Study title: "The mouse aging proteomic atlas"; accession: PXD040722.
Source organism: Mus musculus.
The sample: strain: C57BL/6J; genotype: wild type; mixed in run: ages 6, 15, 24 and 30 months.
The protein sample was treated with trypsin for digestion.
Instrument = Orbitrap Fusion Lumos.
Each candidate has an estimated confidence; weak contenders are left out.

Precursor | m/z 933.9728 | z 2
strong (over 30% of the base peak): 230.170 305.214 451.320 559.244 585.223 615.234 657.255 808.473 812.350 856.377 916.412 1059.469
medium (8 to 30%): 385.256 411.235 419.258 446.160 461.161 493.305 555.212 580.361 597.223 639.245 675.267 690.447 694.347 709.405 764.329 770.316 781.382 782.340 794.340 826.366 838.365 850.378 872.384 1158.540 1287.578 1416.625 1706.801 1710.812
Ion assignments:
mz,ion
451.320,y1 +K(+304.21)
580.361,y2 +E
709.405,y3 +E
808.473,y4 +V
419.258,b1 +(+304.21)-N
694.347,b3 +GW(+31.99)
781.382,b4 +S
1059.469,b6 +YD
1158.540,b7 +V
1287.578,b8 +E
1416.625,b9 +E
305.214,cleaved tag
Match: (+304.21)-NGW(+31.99)SYDVEEK(+304.21) (confidence 0.90)
Modifications: a TMTpro tag on the N-terminus, dioxidation on W3 and a TMTpro tag on K10
Precursor mass error: +1.0 ppm
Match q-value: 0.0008
From protein: NADH dehydrogenase [ubiquinone] iron-sulfur protein 4, mitochondrial (Ndufs4, Q9CXZ1)
Protein positions: 141-150